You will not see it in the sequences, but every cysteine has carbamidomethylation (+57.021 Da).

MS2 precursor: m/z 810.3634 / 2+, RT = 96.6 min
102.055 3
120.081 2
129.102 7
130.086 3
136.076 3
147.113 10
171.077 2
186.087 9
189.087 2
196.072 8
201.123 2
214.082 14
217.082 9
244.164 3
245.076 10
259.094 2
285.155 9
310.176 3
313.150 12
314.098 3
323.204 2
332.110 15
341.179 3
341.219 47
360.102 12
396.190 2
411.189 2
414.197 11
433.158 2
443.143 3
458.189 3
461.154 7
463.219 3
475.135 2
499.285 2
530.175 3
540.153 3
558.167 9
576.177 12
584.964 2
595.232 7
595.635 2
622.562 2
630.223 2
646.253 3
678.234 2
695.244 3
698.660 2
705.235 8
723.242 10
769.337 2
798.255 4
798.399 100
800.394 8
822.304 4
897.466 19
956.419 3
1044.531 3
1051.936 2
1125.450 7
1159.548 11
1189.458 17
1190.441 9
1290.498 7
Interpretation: TDDEDFVPSDASPPK
Confidence: very likely
Runners-up: nothing close
PTMs: none
Chemical formula: C69H102N16O29
Calculated mass: 1618.6999 Da
Explained intensity: 64%
Protein's organism: Homo sapiens
Precursor neutral mass: 1618.712 Da
Residues whose order the peaks leave open: T1-D2, P8-D10, A11-S12
Peaks accounted for:
102.055 3 imm E
120.081 2 imm F
129.102 7 y1-H2O
130.086 3 y1-NH3
136.076 3 ?
147.113 10 y1
171.077 2 ?
186.087 9 ?
189.087 2 a2
196.072 8 ?
201.123 2 ?
214.082 14 ?
217.082 9 b2
244.164 3 y2
245.076 10 internal DE
259.094 2 ?
285.155 9 ?
310.176 3 ?
313.150 12 ?
314.098 3 b3-H2O
323.204 2 y3-H2O
332.110 15 b3
341.179 3 ?
341.219 47 y3
360.102 12 internal DDE
396.190 2 ?
411.189 2 ?
414.197 11 ?
433.158 2 a4
443.143 3 b4-H2O
458.189 3 internal PSDAS
461.154 7 b4
463.219 3 ?
475.135 2 ?
499.285 2 y5
530.175 3 ?
540.153 3 ?
558.167 9 b5-H2O
576.177 12 b5
584.964 2 ?
595.232 7 ?
595.635 2 ?
622.562 2 ?
630.223 2 ?
646.253 3 ?
678.234 2 ?
695.244 3 ?
698.660 2 ?
705.235 8 b6-H2O
723.242 10 b6
769.337 2 ?
798.255 4 ?
798.399 100 y8
800.394 8 ?
822.304 4 b7
897.466 19 y9
956.419 3 ?
1044.531 3 y10
1051.936 2 ?
1125.450 7 ?
1159.548 11 y11
1189.458 17 ?
1190.441 9 ?
1290.498 7 ?

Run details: Sample from Homo sapiens. Conditions of this sample: material: colorectal tissue, microdissected cells (FFPE); clinical group: cancer. The protease used was trypsin. Peptides were fragmented with HCD.